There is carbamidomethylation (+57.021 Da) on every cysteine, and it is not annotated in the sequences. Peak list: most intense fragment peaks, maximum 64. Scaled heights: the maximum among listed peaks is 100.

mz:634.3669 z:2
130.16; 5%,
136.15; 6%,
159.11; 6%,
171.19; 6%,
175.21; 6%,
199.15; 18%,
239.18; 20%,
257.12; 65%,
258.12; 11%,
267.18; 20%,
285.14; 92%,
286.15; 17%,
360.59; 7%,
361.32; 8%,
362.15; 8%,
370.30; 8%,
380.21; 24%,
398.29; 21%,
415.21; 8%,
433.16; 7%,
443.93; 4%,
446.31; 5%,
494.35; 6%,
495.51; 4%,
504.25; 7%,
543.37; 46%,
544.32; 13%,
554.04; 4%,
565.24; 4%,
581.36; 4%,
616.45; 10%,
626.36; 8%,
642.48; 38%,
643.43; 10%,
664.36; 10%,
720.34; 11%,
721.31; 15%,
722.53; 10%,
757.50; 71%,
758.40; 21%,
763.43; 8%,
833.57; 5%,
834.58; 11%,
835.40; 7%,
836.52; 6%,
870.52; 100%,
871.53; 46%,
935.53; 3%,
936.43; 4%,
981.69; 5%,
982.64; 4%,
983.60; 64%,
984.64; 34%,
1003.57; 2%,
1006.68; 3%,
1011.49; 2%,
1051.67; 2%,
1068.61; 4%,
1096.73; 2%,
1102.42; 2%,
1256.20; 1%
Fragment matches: 175.21 y1 +R; 446.31 y4 +LAS; 543.37 y5 +P; 642.48 y6 +V; 757.50 y7 +D; 870.52 y8 +I; 983.60 y9 +I; 1096.73 y10 +I; 285.14 b2 +[Acetyl]-EI; 398.29 b3 +I; 626.36 b5 +ID; 935.53 b8 +VPL; 1006.68 b9 +A; 267.18 b2-H2O; 380.21 b3-H2O; 494.35 b4-NH3; 257.12 a2; 370.30 a3; 544.32 y5 13C; 643.43 y6 13C; 758.40 y7 13C; 871.53 y8 13C; 984.64 y9 13C
First choice: [Acetyl]-EIIIDVPLASR (0.45) / something unlisted (0.55)
Neutral mass: 1266.719 Da

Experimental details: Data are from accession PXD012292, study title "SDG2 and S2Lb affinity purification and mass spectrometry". Source species: Arabidopsis thaliana. Enzymatic digestion was performed using trypsin. The instrument used was Orbitrap Fusion. Low-resolution MS/MS; allow 0.5 m/z on fragment masses.